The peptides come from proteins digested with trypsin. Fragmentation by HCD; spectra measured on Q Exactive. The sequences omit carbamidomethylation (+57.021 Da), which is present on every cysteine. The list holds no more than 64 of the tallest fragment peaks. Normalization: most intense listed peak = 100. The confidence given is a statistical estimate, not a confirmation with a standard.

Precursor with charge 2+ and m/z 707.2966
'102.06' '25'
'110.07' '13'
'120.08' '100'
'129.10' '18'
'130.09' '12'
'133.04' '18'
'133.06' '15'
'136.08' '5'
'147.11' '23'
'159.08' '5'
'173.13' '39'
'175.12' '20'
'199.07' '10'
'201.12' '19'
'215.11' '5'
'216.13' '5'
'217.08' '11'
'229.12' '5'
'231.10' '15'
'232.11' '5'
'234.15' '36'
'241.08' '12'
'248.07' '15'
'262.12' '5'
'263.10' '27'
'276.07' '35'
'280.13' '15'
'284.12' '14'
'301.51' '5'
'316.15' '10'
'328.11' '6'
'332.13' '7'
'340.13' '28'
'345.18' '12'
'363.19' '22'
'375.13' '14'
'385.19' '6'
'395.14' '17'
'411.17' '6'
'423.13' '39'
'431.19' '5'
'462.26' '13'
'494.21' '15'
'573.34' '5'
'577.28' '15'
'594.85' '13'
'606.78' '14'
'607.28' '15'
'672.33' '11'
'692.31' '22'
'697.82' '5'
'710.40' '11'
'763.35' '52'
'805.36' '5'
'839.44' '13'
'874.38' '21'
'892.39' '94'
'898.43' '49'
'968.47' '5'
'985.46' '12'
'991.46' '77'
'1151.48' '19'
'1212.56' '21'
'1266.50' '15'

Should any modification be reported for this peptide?
No modifications to list.

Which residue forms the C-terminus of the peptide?
K, that is, lysine.

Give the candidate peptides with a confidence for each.
1. FDCVEADDVESK | near certain, 99%

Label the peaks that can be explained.
imm E at 102.06; imm F at 120.08; y1-H2O at 129.10; y1-NH3 at 130.09; imm C(cam) at 133.04; y1 at 147.11; internal ES-H2O at 199.07; internal VE-CO at 201.12; y2-H2O at 216.13; internal ES at 217.08; internal VE at 229.12; y2 at 234.15; internal DC-CO at 248.07; b2 at 263.10; internal DC at 276.07; internal VES at 316.15; y3-H2O at 345.18; y3 at 363.19; internal DCV at 375.13; a3 at 395.14; b3 at 423.13; y4 at 462.26; y5 at 577.28; y6 at 692.31; y7 at 763.35; y8-H2O at 874.38; y8 at 892.39; y9 at 991.46; y10 at 1151.48; y11 at 1266.50

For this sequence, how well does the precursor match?
The expected m/z is 707.2956, making the error +1.5 ppm.

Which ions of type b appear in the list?
b2 and b3.

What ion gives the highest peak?
m/z 120.08 is assigned as imm F, that is, the immonium ion of phenylalanine.

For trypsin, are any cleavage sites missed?
None.